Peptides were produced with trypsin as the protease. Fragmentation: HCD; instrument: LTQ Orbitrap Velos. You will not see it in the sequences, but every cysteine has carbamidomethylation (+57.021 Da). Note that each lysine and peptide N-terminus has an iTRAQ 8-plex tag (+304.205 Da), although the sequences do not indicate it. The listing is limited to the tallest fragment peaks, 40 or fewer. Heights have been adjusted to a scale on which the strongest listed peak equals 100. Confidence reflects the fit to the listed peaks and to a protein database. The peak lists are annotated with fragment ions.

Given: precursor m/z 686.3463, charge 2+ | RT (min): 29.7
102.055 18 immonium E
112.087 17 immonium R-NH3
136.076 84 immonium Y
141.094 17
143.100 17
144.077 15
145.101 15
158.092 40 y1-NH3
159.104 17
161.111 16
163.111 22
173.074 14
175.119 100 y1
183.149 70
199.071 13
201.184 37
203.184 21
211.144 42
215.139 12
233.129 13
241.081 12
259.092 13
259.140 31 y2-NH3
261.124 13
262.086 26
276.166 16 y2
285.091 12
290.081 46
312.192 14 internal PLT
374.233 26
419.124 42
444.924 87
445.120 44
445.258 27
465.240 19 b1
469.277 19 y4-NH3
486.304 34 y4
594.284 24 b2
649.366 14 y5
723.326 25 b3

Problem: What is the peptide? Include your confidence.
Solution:
1. CEEYPLTR (0.99)